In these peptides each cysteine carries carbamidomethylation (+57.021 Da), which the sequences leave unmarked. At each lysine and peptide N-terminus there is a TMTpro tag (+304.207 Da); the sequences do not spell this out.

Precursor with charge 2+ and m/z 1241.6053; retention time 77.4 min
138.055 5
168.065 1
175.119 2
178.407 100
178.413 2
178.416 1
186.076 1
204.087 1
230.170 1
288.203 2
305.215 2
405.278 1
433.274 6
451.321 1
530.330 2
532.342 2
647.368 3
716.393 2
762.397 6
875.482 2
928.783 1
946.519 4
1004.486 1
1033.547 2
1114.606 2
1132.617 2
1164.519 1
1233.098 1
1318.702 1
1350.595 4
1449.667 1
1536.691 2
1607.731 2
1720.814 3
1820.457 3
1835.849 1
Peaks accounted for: 175.119 (y1) | 288.203 (y2) | 530.330 (y4) | 716.393 (y6) | 1004.486 (y8) | 1164.519 (y9) | 1350.595 (y10) | 1449.667 (y11) | 1536.691 (y12) | 1607.731 (y13) | 1720.814 (y14) | 1835.849 (y15) | 433.274 (b1) | 532.342 (b2) | 647.368 (b3) | 762.397 (b4) | 875.482 (b5) | 946.519 (b6) | 1033.547 (b7) | 1132.617 (b8) | 1318.702 (b9) | 1114.606 (b8-18) | 405.278 (a1) | 1233.098 (precursor-17^2) | 305.215 (intact tag)
Interpretation: QVDDLASVWCQCGELELR, 0.99
Modified residues: only the fixed ones | Molecular formula: C99[13C]7H169N27[15N]2O35S2 | Precursor error: +0.3 ppm | Intensity explained: 33% | Backbone bonds with an ion: 14 of 17 | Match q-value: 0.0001 | Protein: Pre-mRNA-splicing factor SYF1 (XAB2, Q9HCS7) | Position in protein: 428-445

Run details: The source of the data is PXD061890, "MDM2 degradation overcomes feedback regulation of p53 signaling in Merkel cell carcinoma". Derived from Homo sapiens. Proteins were digested with trypsin. MS2 spectra: HCD, acquired on Orbitrap Fusion Lumos.